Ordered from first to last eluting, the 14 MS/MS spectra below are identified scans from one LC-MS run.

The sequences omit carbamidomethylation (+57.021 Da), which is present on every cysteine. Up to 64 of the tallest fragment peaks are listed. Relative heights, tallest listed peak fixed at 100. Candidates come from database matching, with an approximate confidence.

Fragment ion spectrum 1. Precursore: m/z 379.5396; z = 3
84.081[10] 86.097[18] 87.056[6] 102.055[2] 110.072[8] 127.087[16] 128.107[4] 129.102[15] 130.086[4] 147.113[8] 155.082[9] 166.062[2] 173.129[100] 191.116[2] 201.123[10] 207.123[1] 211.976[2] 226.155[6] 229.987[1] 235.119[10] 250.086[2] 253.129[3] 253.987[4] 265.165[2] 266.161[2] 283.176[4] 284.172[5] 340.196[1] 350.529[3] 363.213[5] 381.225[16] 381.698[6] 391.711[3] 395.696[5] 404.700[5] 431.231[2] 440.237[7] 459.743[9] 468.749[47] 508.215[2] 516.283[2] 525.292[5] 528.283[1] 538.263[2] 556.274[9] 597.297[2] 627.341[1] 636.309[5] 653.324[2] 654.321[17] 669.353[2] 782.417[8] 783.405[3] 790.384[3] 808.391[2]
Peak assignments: imm K-NH3 84.081 | imm L/I 86.097 | imm E 102.055 | imm H 110.072 | int. GP-CO 127.087 | y1-H2O 129.102 | y1-NH3 130.086 | y1 147.113 | int. GP 155.082 | a2 173.129 | y3++ 191.116 | b2 201.123 | int. PH-CO 207.123 | int. PK 226.155 | int. PH 235.119 | y2-H2O 266.161 | int. GPK 283.176 | y2 284.172 | int. GPKG 340.196 | y10+++ 350.529 | y3-H2O 363.213 | y3 381.225 | y7++ 391.711 | y8-H2O++ 431.231 | y8++ 440.237 | y9-H2O++ 459.743 | y9++ 468.749 | y10-H2O++ 516.283 | y10++ 525.292 | y5 597.297 | b7 627.341 | y6-H2O 636.309 | y6 654.321 | y7 782.417
Candidates:
#1 SLGPKGSEPHK: 0.99
Monoisotopic mass: 1135.5986 Da
Residues whose order the peaks leave open: none

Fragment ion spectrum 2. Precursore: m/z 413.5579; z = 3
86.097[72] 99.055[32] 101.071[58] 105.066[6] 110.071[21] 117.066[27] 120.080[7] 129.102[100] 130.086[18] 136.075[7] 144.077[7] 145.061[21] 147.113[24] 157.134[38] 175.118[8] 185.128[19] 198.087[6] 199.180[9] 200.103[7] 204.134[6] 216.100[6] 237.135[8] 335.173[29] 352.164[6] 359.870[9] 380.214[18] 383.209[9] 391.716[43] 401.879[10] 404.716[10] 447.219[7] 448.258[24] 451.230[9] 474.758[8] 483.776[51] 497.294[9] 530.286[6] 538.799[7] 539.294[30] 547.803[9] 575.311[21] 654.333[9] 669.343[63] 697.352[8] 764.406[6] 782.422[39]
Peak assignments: imm L/I 86.097 | imm Q 101.071 | imm H 110.071 | a2 117.066 | y1-H2O 129.102 | y1-NH3 130.086 | b2 145.061 | y1 147.113 | int. AI-CO 157.134 | int. AI 185.128 | int. SQ-H2O 198.087 | int. QA 200.103 | y2 204.134 | int. SQ 216.100 | y6++ 335.173 | y7-NH3++ 383.209 | y7++ 391.716 | y8++ 448.258 | y9++ 483.776 | y4 497.294 | y10-H2O++ 538.799 | y10-NH3++ 539.294 | y10++ 547.803 | y6 669.343 | y7-H2O 764.406 | y7 782.422
Candidates:
#1 GSQAILGDRHGK: 0.99
Monoisotopic mass: 1237.6527 Da
Residues whose order the peaks leave open: G1-S2, G7-D8, R9-H10

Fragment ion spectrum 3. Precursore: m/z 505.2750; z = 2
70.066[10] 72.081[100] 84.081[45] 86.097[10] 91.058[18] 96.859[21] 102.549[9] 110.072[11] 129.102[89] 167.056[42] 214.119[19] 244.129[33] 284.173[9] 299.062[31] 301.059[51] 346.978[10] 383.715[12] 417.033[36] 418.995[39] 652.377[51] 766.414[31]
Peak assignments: imm P 70.066 | imm V 72.081 | imm K-NH3 84.081 | imm L/I 86.097 | imm H 110.072 | y1-H2O 129.102 | b3 244.129 | y2 284.173 | y7++ 383.715 | y6 652.377 | y7 766.414
Candidates:
#1 SGVNPIGTHK: 0.90
Monoisotopic mass: 1008.5352 Da
Residues whose order the peaks leave open: S1-V3, P5-T8, H9-K10

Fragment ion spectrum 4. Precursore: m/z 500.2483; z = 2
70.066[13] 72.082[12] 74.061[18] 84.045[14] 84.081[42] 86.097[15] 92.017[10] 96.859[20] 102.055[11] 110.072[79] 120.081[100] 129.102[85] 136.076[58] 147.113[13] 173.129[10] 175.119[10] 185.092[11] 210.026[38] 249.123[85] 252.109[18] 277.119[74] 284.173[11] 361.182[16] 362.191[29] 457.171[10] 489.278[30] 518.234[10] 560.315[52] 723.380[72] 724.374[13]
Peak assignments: imm E-H2O 84.045 | imm K-NH3 84.081 | imm E 102.055 | imm F 120.081 | imm Y 136.076 | y1 175.119 | a2 249.123 | b2 277.119 | y3 361.182 | y6++ 362.191 | y4 489.278 | y5 560.315 | y6 723.380
Candidates:
#1 FEYAKGER: 0.99
Monoisotopic mass: 998.4821 Da
Residues whose order the peaks leave open: F1-E2, G6-E7

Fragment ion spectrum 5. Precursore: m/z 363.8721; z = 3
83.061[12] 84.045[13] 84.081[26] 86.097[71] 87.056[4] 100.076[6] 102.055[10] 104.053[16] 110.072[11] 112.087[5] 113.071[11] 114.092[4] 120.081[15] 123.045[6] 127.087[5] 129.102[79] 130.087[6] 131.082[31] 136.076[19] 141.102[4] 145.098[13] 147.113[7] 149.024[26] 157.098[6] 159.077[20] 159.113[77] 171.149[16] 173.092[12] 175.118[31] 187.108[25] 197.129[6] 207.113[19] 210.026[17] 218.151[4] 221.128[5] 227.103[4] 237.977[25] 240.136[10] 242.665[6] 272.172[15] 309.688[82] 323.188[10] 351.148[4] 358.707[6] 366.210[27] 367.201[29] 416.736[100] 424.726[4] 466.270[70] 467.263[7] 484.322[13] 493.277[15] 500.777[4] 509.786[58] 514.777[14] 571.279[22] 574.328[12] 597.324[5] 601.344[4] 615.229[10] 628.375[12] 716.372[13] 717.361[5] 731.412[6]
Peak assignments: imm L/I 86.097 | imm R-NH3 112.087 | a2 131.082 | b2 159.077 | int. SV-CO 159.113 | y1 175.118 | int. SV 187.108 | b3-H2O 240.136 | y5++ 309.688 | y6++ 367.201 | y7++ 416.736 | y8++ 466.270 | y9-H2O++ 500.777 | y9++ 509.786 | y5-NH3 601.344 | y6-NH3 716.372
Candidates:
#1 ASVVDSSIRR: 0.99
Monoisotopic mass: 1088.5938 Da
Residues whose order the peaks leave open: S6-R9

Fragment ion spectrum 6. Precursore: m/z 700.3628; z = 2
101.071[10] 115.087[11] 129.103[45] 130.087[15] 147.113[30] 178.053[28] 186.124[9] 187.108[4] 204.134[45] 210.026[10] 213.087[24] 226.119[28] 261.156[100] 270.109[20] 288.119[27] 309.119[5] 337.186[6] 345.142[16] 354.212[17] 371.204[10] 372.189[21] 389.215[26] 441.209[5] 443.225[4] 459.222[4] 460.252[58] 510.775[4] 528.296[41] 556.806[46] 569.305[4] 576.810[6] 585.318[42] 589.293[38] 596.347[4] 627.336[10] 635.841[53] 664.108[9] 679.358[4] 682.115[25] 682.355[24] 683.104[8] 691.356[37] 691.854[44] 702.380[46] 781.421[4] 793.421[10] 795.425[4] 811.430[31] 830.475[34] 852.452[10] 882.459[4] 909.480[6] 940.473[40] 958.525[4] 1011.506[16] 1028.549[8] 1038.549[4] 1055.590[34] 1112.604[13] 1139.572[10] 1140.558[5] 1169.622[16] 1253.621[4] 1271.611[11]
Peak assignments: imm Q 101.071 | y1-H2O 129.103 | y1-NH3 130.087 | y1 147.113 | y2-H2O 186.124 | y2-NH3 187.108 | y2 204.134 | b2-H2O 213.087 | int. PQ 226.119 | y3 261.156 | b3-H2O 270.109 | b3 288.119 | b4 345.142 | int. PQK 354.212 | y4-H2O 371.204 | y4-NH3 372.189 | y4 389.215 | y5-NH3 443.225 | y5 460.252 | y10++ 528.296 | y11++ 556.806 | y12-NH3++ 576.810 | y12++ 585.318 | y6 589.293 | y13++ 635.841 | precursor-H2O++ 691.356 | precursor-NH3++ 691.854 | y7 702.380 | b8-H2O 793.421 | b8 811.430 | y8 830.475 | b9 940.473 | y9 958.525 | b10 1011.506 | y10-NH3 1038.549 | y10 1055.590 | y11 1112.604 | b11 1139.572 | y12 1169.622 | b13 1253.621
Candidates:
#1 (+42.01)-STGGPQKLEAQGGK: 0.99
Monoisotopic mass: 1398.7103 Da
Residues whose order the peaks leave open: none

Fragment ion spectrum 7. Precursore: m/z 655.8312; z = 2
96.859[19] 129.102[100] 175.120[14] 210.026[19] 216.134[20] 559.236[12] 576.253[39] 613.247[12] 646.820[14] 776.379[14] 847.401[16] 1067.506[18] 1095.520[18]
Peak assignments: y1 175.120 | b2 216.134 | y5-NH3 559.236 | y5 576.253 | precursor-H2O++ 646.820 | y7 776.379 | y8 847.401 | y10 1095.520
Candidates:
#1 SKTFATVPCGSR: 0.90
Monoisotopic mass: 1309.6449 Da
Residues whose order the peaks leave open: S1-K2, T3-F4, T6-V7, P8-S11

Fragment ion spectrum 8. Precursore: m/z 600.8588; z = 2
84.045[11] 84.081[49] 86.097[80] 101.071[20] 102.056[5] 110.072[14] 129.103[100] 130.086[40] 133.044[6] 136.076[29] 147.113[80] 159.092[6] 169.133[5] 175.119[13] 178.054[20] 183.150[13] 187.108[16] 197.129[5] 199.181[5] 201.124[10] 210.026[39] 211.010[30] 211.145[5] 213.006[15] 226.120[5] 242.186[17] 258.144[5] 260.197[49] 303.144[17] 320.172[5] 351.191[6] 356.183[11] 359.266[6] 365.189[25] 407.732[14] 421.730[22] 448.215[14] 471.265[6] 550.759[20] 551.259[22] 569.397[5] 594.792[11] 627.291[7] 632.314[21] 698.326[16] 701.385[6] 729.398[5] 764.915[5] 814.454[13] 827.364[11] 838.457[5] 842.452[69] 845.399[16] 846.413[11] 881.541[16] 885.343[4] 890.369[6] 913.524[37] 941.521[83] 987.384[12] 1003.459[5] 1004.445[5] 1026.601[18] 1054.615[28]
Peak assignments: imm K-NH3 84.081 | imm L/I 86.097 | y1-H2O 129.103 | y1-NH3 130.086 | imm Y 136.076 | y1 147.113 | int. PL-CO 183.150 | int. PL 211.145 | y2-H2O 242.186 | y2 260.197 | b2-NH3 303.144 | b2 320.172 | b6-H2O++ 356.183 | y3 359.266 | b6++ 365.189 | b7++ 421.730 | b8++ 471.265 | y5 569.397 | b5 632.314 | a7 814.454 | b7 842.452 | y8 881.541 | a8 913.524 | b8 941.521 | b9 1054.615
Candidates:
#1 YRPNTPLVLK: 0.99
Monoisotopic mass: 1199.7026 Da
Residues whose order the peaks leave open: Y1-R2, P3-T5

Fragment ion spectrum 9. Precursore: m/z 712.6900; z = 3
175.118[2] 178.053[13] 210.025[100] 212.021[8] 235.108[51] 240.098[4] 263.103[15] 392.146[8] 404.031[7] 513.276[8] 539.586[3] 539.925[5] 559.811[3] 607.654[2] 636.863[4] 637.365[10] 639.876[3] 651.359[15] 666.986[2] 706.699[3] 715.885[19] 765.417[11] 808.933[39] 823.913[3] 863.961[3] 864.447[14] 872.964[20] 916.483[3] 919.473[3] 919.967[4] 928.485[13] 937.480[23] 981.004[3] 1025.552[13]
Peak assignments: a2 235.108 | b2 263.103 | b3 392.146 | y11++ 651.359 | y12++ 715.885 | y13++ 765.417 | y14++ 808.933 | y15-H2O++ 863.961 | y15-NH3++ 864.447 | y15++ 872.964 | y16-H2O++ 928.485 | y16++ 937.480
Candidates:
#1 DFEQSVEAQETRKQELAK: 0.90
Monoisotopic mass: 2135.0495 Da
Residues whose order the peaks leave open: D1-F2, A8-K18

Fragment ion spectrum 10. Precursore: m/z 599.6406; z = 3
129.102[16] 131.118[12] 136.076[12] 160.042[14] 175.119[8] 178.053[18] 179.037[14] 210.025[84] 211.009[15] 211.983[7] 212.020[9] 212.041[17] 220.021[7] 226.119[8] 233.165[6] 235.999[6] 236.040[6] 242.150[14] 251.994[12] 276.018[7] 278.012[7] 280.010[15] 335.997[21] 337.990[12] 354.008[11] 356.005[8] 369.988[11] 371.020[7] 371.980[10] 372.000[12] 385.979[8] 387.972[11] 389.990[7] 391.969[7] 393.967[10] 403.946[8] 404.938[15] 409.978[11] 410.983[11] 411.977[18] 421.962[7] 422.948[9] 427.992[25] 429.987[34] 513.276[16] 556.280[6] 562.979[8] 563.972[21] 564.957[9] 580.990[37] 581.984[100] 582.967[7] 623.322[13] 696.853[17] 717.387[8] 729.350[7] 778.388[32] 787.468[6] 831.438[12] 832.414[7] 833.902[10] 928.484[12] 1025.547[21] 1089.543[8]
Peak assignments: imm Y 136.076 | y1 175.119 | b2 242.150 | y10++ 623.322 | y11++ 696.853 | y5 717.387 | y12++ 778.388 | y6 832.414 | y13-NH3++ 833.902 | y8 1089.543
Candidates:
#1 LQYFGVEKDKNWNR: 0.90
Monoisotopic mass: 1795.9006 Da
Residues whose order the peaks leave open: L1-Q2, G5-V6, E7-K8, K10-N13

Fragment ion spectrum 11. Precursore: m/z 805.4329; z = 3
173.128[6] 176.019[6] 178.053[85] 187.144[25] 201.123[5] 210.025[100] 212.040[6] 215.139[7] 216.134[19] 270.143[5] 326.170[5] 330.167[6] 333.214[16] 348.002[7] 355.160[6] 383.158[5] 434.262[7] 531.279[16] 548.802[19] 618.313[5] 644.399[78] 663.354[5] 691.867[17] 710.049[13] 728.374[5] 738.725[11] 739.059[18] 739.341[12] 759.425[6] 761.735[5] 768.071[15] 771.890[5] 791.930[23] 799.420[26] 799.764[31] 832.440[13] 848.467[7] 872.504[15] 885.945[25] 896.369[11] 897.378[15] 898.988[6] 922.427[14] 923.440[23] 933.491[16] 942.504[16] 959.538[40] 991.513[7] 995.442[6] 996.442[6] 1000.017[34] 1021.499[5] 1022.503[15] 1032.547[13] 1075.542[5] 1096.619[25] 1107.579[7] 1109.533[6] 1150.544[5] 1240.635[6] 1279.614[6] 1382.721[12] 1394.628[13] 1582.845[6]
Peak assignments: a2 173.128 | int. TI-CO 187.144 | b2 201.123 | int. TI 215.139 | int. SK 216.134 | b3-H2O 270.143 | int. LDP 326.170 | y3 333.214 | y4 434.262 | b5 531.279 | y10++ 548.802 | b6 618.313 | y6 644.399 | y12++ 663.354 | y13++ 691.867 | b14++ 728.374 | y21+++ 738.725 | y21+++ isotope 739.059 | y7 759.425 | b15++ 771.890 | y15++ 791.930 | precursor-H2O+++ 799.420 | precursor-NH3+++ 799.764 | b8 832.440 | y16++ 848.467 | y8 872.504 | b17++ 885.945 | y17++ 898.988 | b9 933.491 | y18++ 942.504 | y9 959.538 | y19-NH3++ 991.513 | y19++ 1000.017 | b10 1032.547 | y21++ 1107.579 | y13 1382.721 | y15 1582.845
Candidates:
#1 LSSKDSTITVGTQHSLDPLTSVK: 0.99
Monoisotopic mass: 2413.2700 Da
Residues whose order the peaks leave open: L1-S2, S3-K4, T12-Q13, P18-L19, S21-K23

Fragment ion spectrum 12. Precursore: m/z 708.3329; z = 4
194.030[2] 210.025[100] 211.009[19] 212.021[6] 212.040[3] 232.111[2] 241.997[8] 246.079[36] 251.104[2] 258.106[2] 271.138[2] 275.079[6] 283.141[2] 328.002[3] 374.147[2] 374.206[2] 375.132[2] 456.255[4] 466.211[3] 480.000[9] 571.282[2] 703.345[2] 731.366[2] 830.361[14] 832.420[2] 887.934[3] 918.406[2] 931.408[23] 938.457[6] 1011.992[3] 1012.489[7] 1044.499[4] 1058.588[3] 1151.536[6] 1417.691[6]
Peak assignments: b3 271.138 | int. VNC 374.147 | int. PYL 374.206 | int. CVD 375.132 | y4 456.255 | y9++ 466.211 | y5 571.282 | y8 830.361 | y17++ 887.934 | y9 931.408 | y18++ 938.457 | y19++ 1011.992 | y19++ isotope 1012.489 | y10 1044.499 | y13 1417.691
Candidates:
#1 GVNCVDYFTGGDKPYLITGSDDHTAK: 0.90
Monoisotopic mass: 2829.2916 Da
Residues whose order the peaks leave open: G1-N3, C4-Y7, G10-K13, P14-L16, G19-D21, H23-K26

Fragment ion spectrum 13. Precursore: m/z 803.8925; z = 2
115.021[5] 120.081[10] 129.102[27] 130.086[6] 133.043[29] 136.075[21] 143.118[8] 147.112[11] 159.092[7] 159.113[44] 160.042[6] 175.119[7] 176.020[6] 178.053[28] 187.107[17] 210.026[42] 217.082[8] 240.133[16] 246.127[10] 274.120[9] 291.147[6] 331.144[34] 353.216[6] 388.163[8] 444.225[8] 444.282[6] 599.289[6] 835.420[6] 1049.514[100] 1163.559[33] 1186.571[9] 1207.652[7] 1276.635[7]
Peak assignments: imm F 120.081 | y1-H2O 129.102 | y1-NH3 130.086 | imm C(cam) 133.043 | a2 143.118 | y1 147.112 | b3 331.144 | int. CLN 388.163 | b4 444.225 | y9 1049.514 | y10 1163.559 | y11 1276.635
Candidates:
#1 GLCLNPEDEFSVVK: 0.90
Monoisotopic mass: 1605.7709 Da
Residues whose order the peaks leave open: G1-C3, P6-V13

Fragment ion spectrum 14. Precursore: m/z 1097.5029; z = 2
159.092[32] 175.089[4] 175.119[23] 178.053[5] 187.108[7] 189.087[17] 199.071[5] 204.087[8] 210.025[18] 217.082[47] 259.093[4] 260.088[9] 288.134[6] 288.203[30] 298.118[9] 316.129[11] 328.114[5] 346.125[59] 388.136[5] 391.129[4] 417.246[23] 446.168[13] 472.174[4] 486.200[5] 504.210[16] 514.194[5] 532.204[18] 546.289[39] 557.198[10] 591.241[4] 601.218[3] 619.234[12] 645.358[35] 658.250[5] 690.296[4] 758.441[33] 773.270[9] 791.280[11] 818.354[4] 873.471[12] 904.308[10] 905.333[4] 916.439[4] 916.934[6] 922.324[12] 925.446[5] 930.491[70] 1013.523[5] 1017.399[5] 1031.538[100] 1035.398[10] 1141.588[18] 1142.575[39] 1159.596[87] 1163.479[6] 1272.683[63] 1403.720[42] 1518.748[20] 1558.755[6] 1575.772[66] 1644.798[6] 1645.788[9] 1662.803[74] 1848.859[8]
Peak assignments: imm W 159.092 | y1 175.119 | a2 189.087 | b2-H2O 199.071 | b2 217.082 | int. EE 259.093 | int. SGD 260.088 | int. EW-CO 288.134 | y2 288.203 | int. EW-H2O 298.118 | int. EW 316.129 | b3-H2O 328.114 | b3 346.125 | int. SGDM 391.129 | y3 417.246 | int. WSGD 446.168 | a4 504.210 | b4-H2O 514.194 | b4 532.204 | y4 546.289 | a5 591.241 | b5 619.234 | y5 645.358 | b6-H2O 658.250 | y6 758.441 | b7-H2O 773.270 | b7 791.280 | y7 873.471 | b8-H2O 904.308 | y16-NH3++ 916.439 | y16-NH3++ isotope 916.934 | b8 922.324 | y8 930.491 | y9-H2O 1013.523 | b9-H2O 1017.399 | y9 1031.538 | y10-H2O 1141.588 | y10-NH3 1142.575 | y10 1159.596 | b10 1163.479 | y11 1272.683 | y12 1403.720 | y13 1518.748 | y14-NH3 1558.755 | y14 1575.772 | y15-H2O 1644.798 | y15-NH3 1645.788 | y15 1662.803
Candidates:
#1 SEEWSGDMLQTGDIVEEIR: 0.99
Monoisotopic mass: 2192.9896 Da
Residues whose order the peaks leave open: S1-E2

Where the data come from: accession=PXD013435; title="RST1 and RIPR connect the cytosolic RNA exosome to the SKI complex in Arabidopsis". Species: Arabidopsis thaliana. Sample details: strain: Col-0; material: flower buds. Peptides were produced with trypsin as the protease. MS used: Q Exactive.